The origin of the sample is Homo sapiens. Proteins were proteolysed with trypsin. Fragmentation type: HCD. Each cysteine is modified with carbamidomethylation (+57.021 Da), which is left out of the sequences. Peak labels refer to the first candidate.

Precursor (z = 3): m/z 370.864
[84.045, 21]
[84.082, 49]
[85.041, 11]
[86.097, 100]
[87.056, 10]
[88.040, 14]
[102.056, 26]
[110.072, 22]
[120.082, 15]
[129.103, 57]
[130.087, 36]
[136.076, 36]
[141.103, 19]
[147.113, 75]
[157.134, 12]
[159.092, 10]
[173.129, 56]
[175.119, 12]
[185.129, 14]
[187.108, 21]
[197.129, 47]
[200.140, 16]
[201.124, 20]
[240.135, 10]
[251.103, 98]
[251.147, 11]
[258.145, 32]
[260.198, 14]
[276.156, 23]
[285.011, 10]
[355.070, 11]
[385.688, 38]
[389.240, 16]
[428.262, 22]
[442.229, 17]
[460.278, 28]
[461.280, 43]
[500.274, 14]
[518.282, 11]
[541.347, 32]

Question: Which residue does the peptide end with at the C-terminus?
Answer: Lysine (K)

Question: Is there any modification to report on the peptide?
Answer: Modifications to report: none.

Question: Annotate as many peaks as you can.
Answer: 86.10 = imm L/I; 147.11 = y1; 129.10 = y1-H2O; 84.08 = imm K-NH3; 385.69 = y6^2+; 130.09 = y1-NH3; 258.15 = y2-H2O; 102.06 = imm E; 276.16 = y2; 110.07 = imm H; 84.05 = imm E-H2O; 442.23 = y7^2+; 200.14 = a2; 87.06 = a1

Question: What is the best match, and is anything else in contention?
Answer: NIIHEEVEK
Posterior probability: 0.90

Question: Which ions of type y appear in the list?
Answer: y1, y2, y6 and y7.

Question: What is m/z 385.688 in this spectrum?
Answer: At m/z 385.688 the ion is y6^2+, which denotes the last 6 residues (HEEVEK), charge 2+.

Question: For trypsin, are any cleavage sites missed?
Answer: Count: 0.